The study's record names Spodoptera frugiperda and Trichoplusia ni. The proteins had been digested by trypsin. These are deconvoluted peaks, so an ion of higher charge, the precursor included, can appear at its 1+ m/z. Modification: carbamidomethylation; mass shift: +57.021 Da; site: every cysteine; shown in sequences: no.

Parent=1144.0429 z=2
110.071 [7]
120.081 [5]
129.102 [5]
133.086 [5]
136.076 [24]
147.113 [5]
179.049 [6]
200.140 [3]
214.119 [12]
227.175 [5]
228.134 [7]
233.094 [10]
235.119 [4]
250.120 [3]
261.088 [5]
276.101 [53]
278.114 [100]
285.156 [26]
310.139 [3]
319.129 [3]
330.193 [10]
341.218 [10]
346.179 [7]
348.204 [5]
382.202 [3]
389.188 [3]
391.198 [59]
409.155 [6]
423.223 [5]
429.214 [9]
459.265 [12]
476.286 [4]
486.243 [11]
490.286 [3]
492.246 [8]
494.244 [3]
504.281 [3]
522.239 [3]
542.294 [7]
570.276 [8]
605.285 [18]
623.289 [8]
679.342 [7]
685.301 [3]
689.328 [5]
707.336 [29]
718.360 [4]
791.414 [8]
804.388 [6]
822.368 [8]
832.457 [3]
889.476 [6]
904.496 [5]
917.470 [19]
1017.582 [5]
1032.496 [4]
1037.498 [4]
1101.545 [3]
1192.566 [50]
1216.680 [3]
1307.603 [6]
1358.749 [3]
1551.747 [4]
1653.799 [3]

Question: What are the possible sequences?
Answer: YNLLMTMLDPETIEHPLPC (confidence 99%)

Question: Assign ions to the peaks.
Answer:
ion	m/z
y1	179.049
y2	276.101
y3	389.188
y4	486.243
y5	623.289
y11	1307.603
y13	1551.747
b2	278.114
b3	391.198
b4	504.281
b10	1192.566
b2-NH3	261.088
b6-H2O	718.360
a2	250.120
a4	476.286
int(NL-CO)	200.140
int(LL)	227.175
int(NL)	228.134
int(MT)	233.094
int(HP)	235.119
int(NLL)	341.218
int(LMT)	346.179
int(HPL)	348.204
int(LLMT)	459.265
int(PETIE)	570.276
int(PETIEH)	707.336
imm H	110.071
imm Y	136.076

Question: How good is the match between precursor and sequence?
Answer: We calculate m/z 1144.0440, so the error is -1.0 ppm.

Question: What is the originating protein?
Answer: type I protein arginine methyltransferase (SFRICE_001438, A0A2H1V472, Spodoptera frugiperda), residues 309 to 327; the same sequence is also encoded elsewhere (other genes: 1).